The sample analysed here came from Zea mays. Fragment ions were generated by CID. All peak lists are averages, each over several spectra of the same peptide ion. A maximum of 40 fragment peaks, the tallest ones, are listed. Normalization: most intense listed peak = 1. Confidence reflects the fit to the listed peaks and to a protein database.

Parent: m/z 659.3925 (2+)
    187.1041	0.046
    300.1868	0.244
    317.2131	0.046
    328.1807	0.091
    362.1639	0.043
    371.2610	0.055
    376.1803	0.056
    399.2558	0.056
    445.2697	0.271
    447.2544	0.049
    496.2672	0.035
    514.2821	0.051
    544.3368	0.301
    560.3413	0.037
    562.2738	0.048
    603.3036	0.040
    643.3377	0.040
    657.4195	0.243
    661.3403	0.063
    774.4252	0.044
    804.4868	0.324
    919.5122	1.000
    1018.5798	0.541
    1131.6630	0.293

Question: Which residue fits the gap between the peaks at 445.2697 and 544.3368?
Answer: The spacing of 99.0671 matches valine (V), whose residue mass is 99.0684.

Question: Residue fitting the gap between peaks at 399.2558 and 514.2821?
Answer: The difference is 115.0263, which corresponds to aspartate (D), residue mass 115.0269.

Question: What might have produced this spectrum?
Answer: SVLVDFLVGAGIK - 0.99

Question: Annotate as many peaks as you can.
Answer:
* 187.1041 = b2
* 300.1868 = b3
* 317.2131 = y3
* 328.1807 = int. LVD
* 362.1639 = int. VDF
* 371.2610 = a4
* 376.1803 = int. DFL
* 399.2558 = b4
* 445.2697 = y5
* 496.2672 = b5-H2O
* 514.2821 = b5
* 544.3368 = y6
* 643.3377 = b6-H2O
* 657.4195 = y7
* 661.3403 = b6
* 774.4252 = b7
* 804.4868 = y8
* 919.5122 = y9
* 1018.5798 = y10
* 1131.6630 = y11

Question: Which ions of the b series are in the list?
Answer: b2, b3, b4, b5, b6 and b7.

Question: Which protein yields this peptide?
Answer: Inositol-3-phosphate synthase (Q9FPK7), residues 316 to 328.